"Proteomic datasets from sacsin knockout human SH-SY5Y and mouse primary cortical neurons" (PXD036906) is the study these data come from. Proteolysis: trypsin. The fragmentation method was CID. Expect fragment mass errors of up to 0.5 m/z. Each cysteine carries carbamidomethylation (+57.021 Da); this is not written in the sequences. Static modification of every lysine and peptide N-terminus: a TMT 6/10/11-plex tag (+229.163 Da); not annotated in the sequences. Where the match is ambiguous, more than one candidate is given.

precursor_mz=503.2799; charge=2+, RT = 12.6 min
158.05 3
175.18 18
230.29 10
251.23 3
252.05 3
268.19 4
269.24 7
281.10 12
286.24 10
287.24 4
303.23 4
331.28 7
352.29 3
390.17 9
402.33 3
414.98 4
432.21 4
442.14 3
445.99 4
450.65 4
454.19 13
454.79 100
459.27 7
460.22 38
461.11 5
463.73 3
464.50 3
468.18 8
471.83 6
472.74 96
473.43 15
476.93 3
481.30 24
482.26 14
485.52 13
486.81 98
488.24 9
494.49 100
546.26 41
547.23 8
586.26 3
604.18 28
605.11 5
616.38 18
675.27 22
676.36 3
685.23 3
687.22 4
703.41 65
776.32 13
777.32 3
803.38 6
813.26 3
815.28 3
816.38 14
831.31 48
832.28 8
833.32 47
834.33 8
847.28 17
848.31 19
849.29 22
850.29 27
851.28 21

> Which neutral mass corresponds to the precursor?
It comes to 1004.545 Da, via (m/z − 1.00728) × 2.

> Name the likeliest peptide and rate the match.
TESGVQR
Est. probability: 0.99
Also possible: nothing close

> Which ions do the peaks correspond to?
494.49 -> p-H2O²⁺, 703.41 -> b5, 831.31 -> b6, 546.26 -> y5, 460.22 -> b2, 604.18 -> b4, 675.27 -> y6, 175.18 -> y1, 230.29 -> y4²⁺, 832.28 -> b6 M+1, 459.27 -> y4, 331.28 -> b1, 803.38 -> a6, 605.11 -> b4 M+1, 461.11 -> b2 M+1, 432.21 -> a2, 813.26 -> b6-H2O, 685.23 -> b5-H2O, 158.05 -> y1-NH3, 402.33 -> y3, 586.26 -> b4-H2O, 676.36 -> y6 M+1

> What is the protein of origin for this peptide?
Protein FAM110B (Fam110b, Q8C739), residues 107 to 113.

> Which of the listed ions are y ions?
y1, y3, y4, y5 and y6.